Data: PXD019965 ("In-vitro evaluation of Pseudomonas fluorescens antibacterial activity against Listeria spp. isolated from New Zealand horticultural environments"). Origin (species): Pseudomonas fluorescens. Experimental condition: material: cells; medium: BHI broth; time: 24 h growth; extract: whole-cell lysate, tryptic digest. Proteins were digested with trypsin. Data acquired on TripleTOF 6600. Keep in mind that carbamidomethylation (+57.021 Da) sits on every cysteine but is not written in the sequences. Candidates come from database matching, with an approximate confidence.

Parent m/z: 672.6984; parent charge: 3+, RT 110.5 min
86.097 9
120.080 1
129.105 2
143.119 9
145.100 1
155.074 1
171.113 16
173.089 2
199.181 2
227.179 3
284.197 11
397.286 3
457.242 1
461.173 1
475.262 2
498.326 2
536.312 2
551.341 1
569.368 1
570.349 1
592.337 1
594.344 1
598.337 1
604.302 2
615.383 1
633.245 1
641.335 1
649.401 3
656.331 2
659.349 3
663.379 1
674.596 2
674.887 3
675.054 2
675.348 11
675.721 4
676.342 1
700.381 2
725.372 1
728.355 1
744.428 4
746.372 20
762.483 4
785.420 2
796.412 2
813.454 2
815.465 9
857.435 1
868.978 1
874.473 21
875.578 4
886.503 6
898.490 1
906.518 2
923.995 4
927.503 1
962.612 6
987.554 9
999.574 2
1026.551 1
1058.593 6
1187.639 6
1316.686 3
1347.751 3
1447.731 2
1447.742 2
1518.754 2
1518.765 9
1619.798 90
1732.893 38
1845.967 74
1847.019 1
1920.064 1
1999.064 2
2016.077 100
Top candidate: AVLLTAMEEAIKAAEQTAR - very high
Elemental formula: C86H150N24O29S | Calculated monoisotopic mass: 2015.0721 Da | Mass error: +0.6 ppm | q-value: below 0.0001 | Observed mass: 2015.073 Da | Order not fixed by the main ion series: A1-V2, Q16-R19
Annotation: 2016.077: precursor, 1619.798: y15, 1845.967: y17, 1732.893: y16, 874.473: y8, 746.372: y7, 171.113: b2, 675.348: y6, 284.197: b3, 143.119: a2, 86.097: L/I immonium, 987.554: y9, 1058.593: y10, 1187.639: y11, 1316.686: y12, 397.286: b4, 604.302: y5, 498.326: b5, 1447.731: y13, 475.262: y4, 1518.754: y14, 728.355: y7-H2O, 857.435: y8-NH3, 569.368: b6, 461.173: int(AMEE)